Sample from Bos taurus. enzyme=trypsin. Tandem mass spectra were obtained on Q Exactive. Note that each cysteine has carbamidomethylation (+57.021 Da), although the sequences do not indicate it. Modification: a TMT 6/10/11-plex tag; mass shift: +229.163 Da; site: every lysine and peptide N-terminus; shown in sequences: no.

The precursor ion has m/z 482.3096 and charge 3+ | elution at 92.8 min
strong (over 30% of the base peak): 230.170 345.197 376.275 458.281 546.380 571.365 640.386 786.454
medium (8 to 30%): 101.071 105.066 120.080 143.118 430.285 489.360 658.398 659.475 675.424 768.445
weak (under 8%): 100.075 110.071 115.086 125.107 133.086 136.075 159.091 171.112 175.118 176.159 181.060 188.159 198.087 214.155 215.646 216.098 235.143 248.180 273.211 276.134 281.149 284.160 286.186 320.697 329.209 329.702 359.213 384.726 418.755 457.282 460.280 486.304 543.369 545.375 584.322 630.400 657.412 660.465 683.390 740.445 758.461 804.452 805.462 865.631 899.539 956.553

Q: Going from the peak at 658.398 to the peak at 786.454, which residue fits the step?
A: The spacing comes out at 128.056. That corresponds to glutamine (Q), residue mass 128.059.

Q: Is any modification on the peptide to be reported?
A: Negative.

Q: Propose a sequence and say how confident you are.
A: {"DILSQLGIK": "99%"}

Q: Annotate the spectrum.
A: 546.380 y3, 376.275 y1, 458.281 b2, 571.365 b3, 345.197 b1, 786.454 b5, 230.170 intact tag, 640.386 b4-H2O, 658.398 b4, 489.360 y2, 101.071 Imm-Q, 768.445 b5-H2O, 430.285 a2, 143.118 internal-LG-CO, 956.553 b7, 216.098 internal-SQ, 758.461 a5, 630.400 a4, 171.112 internal-LG, 543.369 a3, 899.539 b6, 198.087 internal-SQ-H2O

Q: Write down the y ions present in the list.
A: y1, y2 and y3.